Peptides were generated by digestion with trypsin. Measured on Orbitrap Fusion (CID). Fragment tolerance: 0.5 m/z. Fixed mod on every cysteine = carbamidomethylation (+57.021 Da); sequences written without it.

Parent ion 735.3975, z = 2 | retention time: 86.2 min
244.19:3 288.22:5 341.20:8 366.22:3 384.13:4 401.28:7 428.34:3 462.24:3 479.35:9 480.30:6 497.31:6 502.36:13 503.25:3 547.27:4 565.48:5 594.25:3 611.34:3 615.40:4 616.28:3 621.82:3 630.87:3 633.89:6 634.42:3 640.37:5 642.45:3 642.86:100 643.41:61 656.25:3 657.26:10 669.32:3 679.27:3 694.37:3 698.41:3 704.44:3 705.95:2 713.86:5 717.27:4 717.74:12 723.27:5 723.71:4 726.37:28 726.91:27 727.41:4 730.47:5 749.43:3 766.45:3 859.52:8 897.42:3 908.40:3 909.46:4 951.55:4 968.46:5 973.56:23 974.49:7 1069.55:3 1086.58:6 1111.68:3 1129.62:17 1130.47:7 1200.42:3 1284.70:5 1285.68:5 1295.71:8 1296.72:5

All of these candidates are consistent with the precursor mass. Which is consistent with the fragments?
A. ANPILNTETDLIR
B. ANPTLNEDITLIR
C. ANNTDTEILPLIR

B, i.e. ANPTLNEDITLIR. Count the b and y ions that match: 7 for A, 18 for B and 8 for C.

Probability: 99%
Interpreted peaks: [(288.22, "y2"), (366.22, "b4-H2O"), (384.13, "b4"), (401.28, "y3"), (479.35, "b5-H2O"), (497.31, "b5"), (502.36, "y4"), (503.25, "y4 iso1"), (611.34, "b6"), (615.40, "y5"), (642.86, "y11^2+"), (723.27, "b7-NH3"), (726.37, "prec-H2O^2+"), (730.47, "y6"), (859.52, "y7"), (951.55, "b9-NH3"), (968.46, "b9"), (973.56, "y8"), (974.49, "y8 iso1"), (1069.55, "b10"), (1086.58, "y9"), (1284.70, "y11"), (1295.71, "b12"), (1296.72, "b12 iso1")]